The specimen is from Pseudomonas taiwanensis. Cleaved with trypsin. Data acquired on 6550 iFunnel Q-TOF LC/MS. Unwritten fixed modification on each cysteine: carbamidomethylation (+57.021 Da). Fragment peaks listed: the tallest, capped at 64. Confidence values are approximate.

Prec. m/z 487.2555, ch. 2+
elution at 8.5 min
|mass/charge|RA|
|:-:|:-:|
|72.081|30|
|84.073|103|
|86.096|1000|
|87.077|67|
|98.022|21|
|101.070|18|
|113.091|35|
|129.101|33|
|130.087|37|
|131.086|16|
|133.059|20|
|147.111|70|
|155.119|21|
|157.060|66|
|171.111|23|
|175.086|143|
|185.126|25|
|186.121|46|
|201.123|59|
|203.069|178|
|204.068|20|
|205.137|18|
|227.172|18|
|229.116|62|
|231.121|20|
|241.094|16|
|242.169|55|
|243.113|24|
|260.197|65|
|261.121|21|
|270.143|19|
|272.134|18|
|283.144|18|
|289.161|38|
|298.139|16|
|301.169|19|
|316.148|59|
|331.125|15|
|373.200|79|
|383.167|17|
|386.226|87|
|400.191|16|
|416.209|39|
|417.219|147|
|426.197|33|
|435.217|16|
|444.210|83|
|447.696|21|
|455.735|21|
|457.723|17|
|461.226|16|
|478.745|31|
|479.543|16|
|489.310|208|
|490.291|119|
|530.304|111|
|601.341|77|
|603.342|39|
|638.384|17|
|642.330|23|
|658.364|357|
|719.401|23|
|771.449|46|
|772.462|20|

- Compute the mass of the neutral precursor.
  Mass (neutral) 972.496 Da, computed as (m/z − 1.00728) × 2.

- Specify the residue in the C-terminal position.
  R (arginine).

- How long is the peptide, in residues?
  The peptide is 9 residues long.

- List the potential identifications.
    SDLGAIQNR (99%)

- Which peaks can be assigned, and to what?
    86.096 L/I immonium
  101.070 Q immonium
  171.111 int(LG)
  185.126 int(AI)
  201.123 int(DL-CO)
  203.069 b(2)
  229.116 int(DL)
  272.134 y(2)-NH3
  289.161 y(2)
  298.139 b(3)-H2O
  301.169 y(5)++
  316.148 b(3)
  386.226 y(7)++
  400.191 y(3)-NH3
  417.219 y(3)
  426.197 b(5)-H2O
  444.210 b(5)
  478.745 precursor-NH3++
  530.304 y(4)
  601.341 y(5)
  658.364 y(6)
  771.449 y(7)

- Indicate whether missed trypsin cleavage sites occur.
  No site was missed.